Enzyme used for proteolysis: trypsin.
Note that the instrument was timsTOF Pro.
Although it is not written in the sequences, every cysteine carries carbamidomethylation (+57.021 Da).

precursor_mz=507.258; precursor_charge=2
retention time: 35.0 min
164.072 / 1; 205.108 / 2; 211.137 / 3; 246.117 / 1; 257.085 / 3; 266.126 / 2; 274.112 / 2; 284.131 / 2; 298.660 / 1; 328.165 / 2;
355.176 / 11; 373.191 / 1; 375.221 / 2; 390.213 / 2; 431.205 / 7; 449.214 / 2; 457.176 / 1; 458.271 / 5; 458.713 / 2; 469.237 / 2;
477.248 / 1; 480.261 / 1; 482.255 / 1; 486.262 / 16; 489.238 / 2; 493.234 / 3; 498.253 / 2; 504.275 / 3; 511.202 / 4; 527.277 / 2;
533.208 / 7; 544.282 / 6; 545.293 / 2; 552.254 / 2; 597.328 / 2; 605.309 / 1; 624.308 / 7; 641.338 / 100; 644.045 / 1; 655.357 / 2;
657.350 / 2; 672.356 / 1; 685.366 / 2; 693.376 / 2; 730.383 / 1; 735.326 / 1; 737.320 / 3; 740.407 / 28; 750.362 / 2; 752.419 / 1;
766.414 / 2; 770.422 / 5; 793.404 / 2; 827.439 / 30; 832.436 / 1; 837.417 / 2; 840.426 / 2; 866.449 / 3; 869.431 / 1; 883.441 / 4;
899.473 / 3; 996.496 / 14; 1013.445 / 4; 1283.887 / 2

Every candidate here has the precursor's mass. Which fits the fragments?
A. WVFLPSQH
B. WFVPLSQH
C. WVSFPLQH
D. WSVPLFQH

Candidate D. b and y ion matches: 3 for A, 3 for B, 5 for C and 8 for D.

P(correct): 0.99
Peak assignments: 266.13 (y(2)-H2O); 284.13 (y(2)); 355.18 (b(3)-H2O); 373.19 (b(3)); 431.21 (y(3)); 498.25 (prec-H2O++); 544.28 (y(4)); 624.31 (y(5)-NH3); 641.34 (y(5)); 730.38 (b(6)); 740.41 (y(6)); 827.44 (y(7)); 840.43 (b(7)-H2O)